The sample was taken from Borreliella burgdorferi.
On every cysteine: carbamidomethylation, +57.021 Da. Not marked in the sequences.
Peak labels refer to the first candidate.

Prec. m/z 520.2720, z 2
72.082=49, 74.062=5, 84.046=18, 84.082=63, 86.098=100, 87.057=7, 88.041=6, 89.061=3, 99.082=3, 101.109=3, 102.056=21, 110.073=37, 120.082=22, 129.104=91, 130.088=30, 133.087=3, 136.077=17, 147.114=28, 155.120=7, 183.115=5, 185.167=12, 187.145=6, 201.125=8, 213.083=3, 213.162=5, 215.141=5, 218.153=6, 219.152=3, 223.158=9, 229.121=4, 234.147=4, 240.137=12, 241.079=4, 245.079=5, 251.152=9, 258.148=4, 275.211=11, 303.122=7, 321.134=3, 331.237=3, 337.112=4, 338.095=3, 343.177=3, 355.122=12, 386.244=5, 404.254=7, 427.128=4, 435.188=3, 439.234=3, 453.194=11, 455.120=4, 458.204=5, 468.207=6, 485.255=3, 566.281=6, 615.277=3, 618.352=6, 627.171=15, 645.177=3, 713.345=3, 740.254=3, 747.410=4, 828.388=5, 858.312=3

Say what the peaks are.
129.104: y1-H2O, 84.082: imm K-NH3, 72.082: imm V, 130.088: y1-NH3, 147.114: y1, 102.056: imm E, 84.046: imm E-H2O, 240.137: b2-H2O, 468.207: y4, 258.148: b2, 234.147: y2, 101.109: a1

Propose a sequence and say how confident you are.
1. KESKVSM[Oxidation]SK (0.98)

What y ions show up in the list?
y1, y2 and y4.

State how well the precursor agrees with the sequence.
The deviation from the calculated m/z of 520.2762 is -8.2 ppm.

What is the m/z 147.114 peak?
At m/z 147.114 the ion is y1, which denotes the last residue (K), charge 1+.